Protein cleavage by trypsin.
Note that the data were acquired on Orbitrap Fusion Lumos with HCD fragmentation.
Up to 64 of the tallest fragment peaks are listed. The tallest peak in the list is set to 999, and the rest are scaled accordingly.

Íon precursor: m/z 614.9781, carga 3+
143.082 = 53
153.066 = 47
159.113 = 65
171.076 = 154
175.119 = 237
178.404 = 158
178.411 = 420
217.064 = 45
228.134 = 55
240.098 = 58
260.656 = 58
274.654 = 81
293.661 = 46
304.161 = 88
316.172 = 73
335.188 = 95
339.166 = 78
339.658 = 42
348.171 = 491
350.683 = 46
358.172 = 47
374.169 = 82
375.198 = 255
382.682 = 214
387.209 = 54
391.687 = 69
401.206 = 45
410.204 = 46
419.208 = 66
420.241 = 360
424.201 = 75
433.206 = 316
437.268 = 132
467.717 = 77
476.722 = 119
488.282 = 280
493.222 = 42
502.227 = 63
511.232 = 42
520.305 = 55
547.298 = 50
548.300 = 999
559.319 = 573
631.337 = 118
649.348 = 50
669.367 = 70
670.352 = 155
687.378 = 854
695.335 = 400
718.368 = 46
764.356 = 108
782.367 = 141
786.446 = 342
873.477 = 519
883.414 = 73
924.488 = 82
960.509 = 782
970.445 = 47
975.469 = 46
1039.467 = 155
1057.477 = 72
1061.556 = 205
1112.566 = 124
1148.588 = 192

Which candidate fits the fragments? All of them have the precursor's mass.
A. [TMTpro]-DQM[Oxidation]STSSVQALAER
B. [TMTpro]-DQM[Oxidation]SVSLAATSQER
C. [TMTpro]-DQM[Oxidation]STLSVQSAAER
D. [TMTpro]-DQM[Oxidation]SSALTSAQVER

Option A: [TMTpro]-DQM[Oxidation]STSSVQALAER. b and y ions that find a matching peak: 18 for A, 8 for B, 11 for C and 8 for D.

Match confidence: very strong
Ion assignments: 175.119 y1 | 228.134 internal-VQ | 304.161 y2 | 335.188 y6-H2O(2+) | 358.172 y3-NH3 | 375.198 y3 | 420.241 b1 | 488.282 y4 | 520.305 a2 | 548.300 b2 | 559.319 y5 | 631.337 b3-CH4SO | 669.367 y6-H2O | 670.352 y6-NH3 | 687.378 y6 | 695.335 b3 | 718.368 b4-CH4SO | 764.356 b4-H2O | 782.367 b4 | 786.446 y7 | 873.477 y8 | 883.414 b5 | 960.509 y9 | 970.445 b6 | 1039.467 b7-H2O | 1057.477 b7 | 1061.556 y10 | 1148.588 y11